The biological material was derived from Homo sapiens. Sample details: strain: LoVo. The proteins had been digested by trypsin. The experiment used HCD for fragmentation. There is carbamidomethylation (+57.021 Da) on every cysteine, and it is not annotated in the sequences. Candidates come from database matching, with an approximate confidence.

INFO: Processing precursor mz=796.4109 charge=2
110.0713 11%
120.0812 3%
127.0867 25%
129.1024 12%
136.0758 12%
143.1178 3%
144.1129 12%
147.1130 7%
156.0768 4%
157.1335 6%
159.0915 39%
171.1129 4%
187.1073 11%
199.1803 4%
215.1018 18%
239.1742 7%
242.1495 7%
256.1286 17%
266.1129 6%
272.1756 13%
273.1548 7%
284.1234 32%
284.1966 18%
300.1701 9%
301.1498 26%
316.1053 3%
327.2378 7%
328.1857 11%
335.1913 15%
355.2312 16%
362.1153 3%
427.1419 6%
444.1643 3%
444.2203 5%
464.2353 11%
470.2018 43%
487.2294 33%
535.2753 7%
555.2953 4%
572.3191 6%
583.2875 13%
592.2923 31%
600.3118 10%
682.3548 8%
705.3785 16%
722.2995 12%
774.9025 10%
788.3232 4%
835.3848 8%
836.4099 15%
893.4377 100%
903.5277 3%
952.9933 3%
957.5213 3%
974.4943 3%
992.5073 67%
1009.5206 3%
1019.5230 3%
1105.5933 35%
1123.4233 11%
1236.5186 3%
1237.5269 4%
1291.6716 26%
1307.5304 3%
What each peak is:
y1-H2O	129.10
int. LG-CO	143.12
a1	144.11
y1	147.11
immonium W	159.09
int. LG	171.11
int. LGA	242.15
int. WL-CO	272.18
a2	273.15
b2-NH3	284.12
int. WL	300.17
b2	301.15
y3	335.19
b7²⁺	444.22
y4	464.24
b3-NH3	470.20
b3	487.23
y5	535.28
a4	572.32
b4-NH3	583.29
y6	592.29
b4	600.31
b5-NH3	682.35
y7	705.38
y8	836.41
y9	893.44
y10-H2O	974.49
y10	992.51
y11	1105.59
y12	1291.67
Suggested sequence: (+43.01)-KEWLVGMLGAESTK
Probability: 95%
Mass error: -0.2 ppm | Share of listed intensity explained: 70% | Protein match: DNA topoisomerase 2-beta (TOP2B, Q02880) | Location: 1055-1068 | Neutral mass: 1590.807 Da | Order taken from the database: K1-E2, S12-T13